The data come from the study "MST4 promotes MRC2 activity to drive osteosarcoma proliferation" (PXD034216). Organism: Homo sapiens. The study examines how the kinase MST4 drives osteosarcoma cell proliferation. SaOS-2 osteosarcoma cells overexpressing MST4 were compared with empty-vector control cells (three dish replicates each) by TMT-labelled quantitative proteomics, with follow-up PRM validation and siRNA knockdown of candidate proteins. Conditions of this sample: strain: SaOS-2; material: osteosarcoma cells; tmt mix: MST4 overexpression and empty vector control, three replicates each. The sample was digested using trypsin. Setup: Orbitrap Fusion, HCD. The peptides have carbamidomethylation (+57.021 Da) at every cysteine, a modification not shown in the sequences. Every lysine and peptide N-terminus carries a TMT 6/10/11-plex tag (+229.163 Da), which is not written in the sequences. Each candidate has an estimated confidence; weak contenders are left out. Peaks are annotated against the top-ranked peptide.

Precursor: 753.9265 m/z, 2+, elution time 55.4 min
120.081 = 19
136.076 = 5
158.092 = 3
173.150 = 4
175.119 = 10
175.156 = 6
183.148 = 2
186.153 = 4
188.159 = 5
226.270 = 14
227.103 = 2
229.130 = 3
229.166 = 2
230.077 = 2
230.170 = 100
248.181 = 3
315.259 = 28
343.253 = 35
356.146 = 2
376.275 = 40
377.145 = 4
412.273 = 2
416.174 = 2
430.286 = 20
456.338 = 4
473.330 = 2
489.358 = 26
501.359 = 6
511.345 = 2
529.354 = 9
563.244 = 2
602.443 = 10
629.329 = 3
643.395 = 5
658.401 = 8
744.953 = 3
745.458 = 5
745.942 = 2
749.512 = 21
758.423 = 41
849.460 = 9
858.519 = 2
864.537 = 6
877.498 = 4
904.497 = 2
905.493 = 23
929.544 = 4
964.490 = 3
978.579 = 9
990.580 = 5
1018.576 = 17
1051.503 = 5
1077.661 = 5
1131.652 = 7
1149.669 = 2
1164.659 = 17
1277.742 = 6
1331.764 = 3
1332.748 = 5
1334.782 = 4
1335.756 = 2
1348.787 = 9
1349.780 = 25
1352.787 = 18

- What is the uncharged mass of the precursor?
  1505.838 Da = 2 × (m/z − 1.00728).

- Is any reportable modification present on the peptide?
  Modifications to report: none.

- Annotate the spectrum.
  120.081,imm(F)
158.092,y1-NH3
175.119,y1
229.130,y2-NH3
230.170,tag ion
315.259,a1
343.253,b1
456.338,b2
658.401,b4
849.460,y9
858.519,b6
929.544,b7
964.490,y10
1051.503,y11
1332.748,b12

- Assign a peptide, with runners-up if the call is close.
    LLSDLSAFGGAAR (confidence 0.99)

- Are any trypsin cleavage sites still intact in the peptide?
  Zero missed sites.

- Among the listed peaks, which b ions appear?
  b1, b2, b4, b6, b7 and b12.

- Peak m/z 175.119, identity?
  Assignment for m/z 175.119: y1, i.e. the last residue (R), charge 1+.

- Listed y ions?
  y1, y9, y10 and y11.